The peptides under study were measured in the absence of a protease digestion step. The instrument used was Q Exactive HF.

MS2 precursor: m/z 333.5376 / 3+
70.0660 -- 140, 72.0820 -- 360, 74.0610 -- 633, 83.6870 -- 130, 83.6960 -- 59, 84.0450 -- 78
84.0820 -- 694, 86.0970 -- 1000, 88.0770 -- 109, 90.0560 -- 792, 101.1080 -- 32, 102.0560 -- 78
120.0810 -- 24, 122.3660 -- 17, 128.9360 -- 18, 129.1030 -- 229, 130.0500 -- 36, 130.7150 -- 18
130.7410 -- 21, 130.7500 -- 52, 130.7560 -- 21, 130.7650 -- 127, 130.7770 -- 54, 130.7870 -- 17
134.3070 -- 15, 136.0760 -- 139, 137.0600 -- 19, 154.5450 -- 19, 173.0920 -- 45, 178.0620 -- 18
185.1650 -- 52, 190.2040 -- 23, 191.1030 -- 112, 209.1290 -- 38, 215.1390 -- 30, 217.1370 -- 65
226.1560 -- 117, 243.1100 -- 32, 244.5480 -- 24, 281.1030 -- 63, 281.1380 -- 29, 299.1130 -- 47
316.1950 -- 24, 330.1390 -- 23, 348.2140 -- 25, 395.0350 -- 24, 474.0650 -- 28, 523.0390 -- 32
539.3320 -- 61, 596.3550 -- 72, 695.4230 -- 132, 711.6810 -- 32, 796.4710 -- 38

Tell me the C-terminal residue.
Alanine, written A.

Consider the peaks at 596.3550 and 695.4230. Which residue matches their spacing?
The gap equals 99.0680 and corresponds to valine (V), which has a residue mass of 99.0684.

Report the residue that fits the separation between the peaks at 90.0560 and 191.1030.
Gap of 101.0470 observed, consistent with residue mass 101.0477 for threonine (T).

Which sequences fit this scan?
KPKNQVITA
Est. probability: 90%
Other candidates: KPKNQVLAT - 5%
The evidence is split between these peptides.

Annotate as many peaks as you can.
86.0970 L/I immonium, 90.0560 y1, 84.0820 K-NH3 immonium, 74.0610 T immonium, 72.0820 V immonium, 70.0660 P immonium, 695.4230 b6, 226.1560 b2, 191.1030 y2, 84.0450 Q-NH3 immonium, 596.3550 b5, 173.0920 y2-H2O, 209.1290 b2-NH3, 101.1080 a1, 243.1100 internal NQ, 215.1390 internal IT, 348.2140 b6++

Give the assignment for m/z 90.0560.
m/z 90.0560 represents y1, namely the last residue (A), charge 1+.

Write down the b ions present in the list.
b2, b5 and b6.

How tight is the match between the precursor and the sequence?
The deviation from the calculated m/z of 333.5380 is -1.1 ppm.

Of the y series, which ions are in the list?
y1 and y2.